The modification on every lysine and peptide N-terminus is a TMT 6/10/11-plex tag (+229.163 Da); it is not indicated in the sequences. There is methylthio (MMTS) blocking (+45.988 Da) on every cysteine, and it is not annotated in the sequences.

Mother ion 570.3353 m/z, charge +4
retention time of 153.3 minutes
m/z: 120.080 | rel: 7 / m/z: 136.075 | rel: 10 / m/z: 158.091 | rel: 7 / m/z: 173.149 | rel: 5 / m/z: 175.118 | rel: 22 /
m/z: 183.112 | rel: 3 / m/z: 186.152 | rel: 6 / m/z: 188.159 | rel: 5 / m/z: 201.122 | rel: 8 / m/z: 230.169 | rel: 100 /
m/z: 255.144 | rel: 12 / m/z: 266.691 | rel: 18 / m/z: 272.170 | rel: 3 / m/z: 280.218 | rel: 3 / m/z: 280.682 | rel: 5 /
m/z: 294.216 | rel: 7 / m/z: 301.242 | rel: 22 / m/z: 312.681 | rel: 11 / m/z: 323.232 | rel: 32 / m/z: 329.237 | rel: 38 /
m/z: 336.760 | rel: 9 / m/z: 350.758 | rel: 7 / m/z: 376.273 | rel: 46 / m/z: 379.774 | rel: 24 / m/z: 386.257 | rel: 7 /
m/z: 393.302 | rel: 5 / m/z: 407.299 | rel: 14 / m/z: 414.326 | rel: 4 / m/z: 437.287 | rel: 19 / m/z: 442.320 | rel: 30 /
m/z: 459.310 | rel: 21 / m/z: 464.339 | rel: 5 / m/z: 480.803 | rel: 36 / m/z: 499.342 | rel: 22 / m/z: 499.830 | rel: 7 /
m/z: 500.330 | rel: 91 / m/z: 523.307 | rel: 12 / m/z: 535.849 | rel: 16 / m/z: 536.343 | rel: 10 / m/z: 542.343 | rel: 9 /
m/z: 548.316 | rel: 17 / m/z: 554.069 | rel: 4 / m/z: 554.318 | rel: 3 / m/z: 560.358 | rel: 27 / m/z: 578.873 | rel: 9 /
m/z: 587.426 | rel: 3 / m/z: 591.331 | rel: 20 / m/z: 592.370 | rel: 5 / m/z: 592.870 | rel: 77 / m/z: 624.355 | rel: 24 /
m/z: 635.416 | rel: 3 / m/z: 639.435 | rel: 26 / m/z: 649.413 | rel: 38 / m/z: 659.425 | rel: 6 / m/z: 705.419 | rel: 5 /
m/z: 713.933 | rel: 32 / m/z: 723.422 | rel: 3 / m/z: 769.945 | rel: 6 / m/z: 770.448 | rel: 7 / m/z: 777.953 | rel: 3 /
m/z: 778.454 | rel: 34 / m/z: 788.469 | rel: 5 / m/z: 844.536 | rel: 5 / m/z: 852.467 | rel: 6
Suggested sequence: KLLADANLEEVTM[+15.9949]K
How sure: almost certain
Modifications: oxidation on M13
Error: -4.5 ppm
Explained intensity: 56%
Cleavages seen: 12 of 13
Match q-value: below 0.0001
Residues whose order the peaks leave open: A4-D5
What each peak is:
tag ion 230.169
y3-CH4SO 2+ 280.682
b1 2+ 294.216
y3 2+ 312.681
b2 2+ 350.758
y1 376.273
b3 2+ 407.299
y2-CH4SO 459.310
b5 2+ 500.330
y2 523.307
b6 2+ 535.849
y3-CH4SO 560.358
b1 587.426
b7 2+ 592.870
y3 624.355
b8 2+ 649.413
y4-CH4SO 659.425
y4-H2O 705.419
b9 2+ 713.933
y4 723.422
b10-NH3 2+ 769.945
b10-NH3 2+ 13C 770.448
b10 2+ 778.454
y5-CH4SO 788.469
y5 852.467

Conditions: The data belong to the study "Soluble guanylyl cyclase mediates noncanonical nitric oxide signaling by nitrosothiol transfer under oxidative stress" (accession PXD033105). Species listed for the study: Mus musculus and Rattus norvegicus. Proteins were cut into peptides with trypsin. Measured on Q Exactive HF.